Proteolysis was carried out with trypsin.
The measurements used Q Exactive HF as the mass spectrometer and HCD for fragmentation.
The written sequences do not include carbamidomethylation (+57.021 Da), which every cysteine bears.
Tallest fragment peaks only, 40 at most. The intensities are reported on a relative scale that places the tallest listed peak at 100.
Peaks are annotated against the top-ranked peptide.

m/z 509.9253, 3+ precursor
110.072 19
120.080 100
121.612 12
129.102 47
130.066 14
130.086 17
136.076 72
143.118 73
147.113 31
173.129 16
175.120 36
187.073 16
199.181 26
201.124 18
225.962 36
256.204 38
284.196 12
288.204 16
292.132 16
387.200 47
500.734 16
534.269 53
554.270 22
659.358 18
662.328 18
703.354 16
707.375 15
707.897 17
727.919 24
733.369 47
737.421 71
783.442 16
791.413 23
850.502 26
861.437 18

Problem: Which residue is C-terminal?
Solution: Arginine [R].

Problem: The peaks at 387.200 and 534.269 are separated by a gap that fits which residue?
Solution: A gap of 147.069 fits phenylalanine (F), residue mass 147.068.

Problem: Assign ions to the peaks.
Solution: 120.080: F immonium; 136.076: Y immonium; 175.120: y1; 292.132: b2; 387.200: y3; 534.269: y4; 554.270: b4; 662.328: y5; 733.369: y6; 861.437: y7

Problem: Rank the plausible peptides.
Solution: QYVYLQAQFPDR (confidence 99%)